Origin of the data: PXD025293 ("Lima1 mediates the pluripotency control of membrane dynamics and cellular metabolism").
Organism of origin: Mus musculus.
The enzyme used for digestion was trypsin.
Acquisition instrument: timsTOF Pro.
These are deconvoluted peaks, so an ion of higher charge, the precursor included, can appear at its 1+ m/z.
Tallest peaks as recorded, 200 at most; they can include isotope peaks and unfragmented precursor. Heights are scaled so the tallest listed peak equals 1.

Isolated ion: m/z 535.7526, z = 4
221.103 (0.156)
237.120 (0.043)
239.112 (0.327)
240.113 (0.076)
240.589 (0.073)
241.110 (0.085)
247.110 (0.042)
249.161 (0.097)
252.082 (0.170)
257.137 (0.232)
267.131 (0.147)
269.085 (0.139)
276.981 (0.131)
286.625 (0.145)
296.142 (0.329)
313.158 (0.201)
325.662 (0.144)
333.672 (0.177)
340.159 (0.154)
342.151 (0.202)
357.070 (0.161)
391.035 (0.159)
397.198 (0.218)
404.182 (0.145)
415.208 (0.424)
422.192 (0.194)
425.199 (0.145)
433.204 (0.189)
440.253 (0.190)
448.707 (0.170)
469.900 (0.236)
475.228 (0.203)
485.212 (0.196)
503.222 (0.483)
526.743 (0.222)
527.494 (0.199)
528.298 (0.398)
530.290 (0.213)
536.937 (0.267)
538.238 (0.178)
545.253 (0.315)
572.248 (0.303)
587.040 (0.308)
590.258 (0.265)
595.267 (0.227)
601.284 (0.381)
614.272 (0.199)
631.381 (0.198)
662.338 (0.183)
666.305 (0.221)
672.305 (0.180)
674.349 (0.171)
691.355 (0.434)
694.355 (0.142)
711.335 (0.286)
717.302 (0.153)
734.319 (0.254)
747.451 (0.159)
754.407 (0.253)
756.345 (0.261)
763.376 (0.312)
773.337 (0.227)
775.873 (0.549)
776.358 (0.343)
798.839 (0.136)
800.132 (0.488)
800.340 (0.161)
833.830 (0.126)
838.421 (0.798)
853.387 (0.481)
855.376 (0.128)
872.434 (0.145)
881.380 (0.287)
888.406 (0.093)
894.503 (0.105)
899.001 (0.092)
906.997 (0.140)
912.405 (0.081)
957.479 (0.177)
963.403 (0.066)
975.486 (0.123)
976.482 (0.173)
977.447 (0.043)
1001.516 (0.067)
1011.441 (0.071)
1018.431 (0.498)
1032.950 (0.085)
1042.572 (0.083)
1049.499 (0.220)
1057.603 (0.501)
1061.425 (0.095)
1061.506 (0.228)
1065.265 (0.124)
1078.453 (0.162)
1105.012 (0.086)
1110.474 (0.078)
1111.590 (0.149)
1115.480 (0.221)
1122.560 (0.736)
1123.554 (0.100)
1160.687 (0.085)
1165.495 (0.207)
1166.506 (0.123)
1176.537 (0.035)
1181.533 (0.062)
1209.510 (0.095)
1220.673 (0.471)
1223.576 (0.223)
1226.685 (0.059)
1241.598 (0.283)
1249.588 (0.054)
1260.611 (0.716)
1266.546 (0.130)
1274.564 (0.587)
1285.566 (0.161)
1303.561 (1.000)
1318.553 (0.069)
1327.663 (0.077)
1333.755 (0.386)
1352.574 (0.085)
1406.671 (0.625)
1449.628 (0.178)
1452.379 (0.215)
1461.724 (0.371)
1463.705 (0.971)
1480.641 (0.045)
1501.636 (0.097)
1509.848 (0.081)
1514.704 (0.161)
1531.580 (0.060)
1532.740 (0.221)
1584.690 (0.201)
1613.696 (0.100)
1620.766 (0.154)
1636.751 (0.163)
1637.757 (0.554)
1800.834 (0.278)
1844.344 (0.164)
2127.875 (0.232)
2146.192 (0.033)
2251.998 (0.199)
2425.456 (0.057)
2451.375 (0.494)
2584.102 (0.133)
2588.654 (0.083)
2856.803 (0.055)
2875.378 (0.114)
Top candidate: HTTYSSGFHFHFYIMHK
Assignment confidence: very high, 99%
Mods: none
Elemental formula: C102H134N26O24S
Monoisotopic mass: 2138.9785 Da
Share of listed intensity explained: 36%
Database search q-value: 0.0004
From protein: EEF1A lysine methyltransferase 4 (Eef1akmt4, P0DPE0)
Taxon: Mus musculus
Residues the ladder does not order: H1-T2, M15-K17
Ions assigned: {"221.103": "b2-H2O", "239.112": "b2", "240.113": "b2 isotope", "286.625": "b5-H2O^2+", "340.159": "b3", "342.151": "int(GFH)", "397.198": "y3-H2O", "415.208": "y3", "422.192": "int(HFH)", "475.228": "a4", "485.212": "b4-H2O", "503.222": "b4", "528.298": "y4", "538.238": "b13^3+", "545.253": "int(YIMH)", "572.248": "b5-H2O", "590.258": "b5", "595.267": "int(FHFY)", "691.355": "y5", "734.319": "b7", "775.873": "y12^2+", "838.421": "y6", "881.380": "b8", "975.486": "y7", "1018.431": "b9", "1122.560": "y8", "1123.554": "y8 isotope", "1165.495": "b10", "1166.506": "b10 isotope", "1406.671": "y10", "1449.628": "b12", "1463.705": "y11", "1532.740": "y12-H2O", "1620.766": "y13-NH3", "1637.757": "y13", "1800.834": "y14"}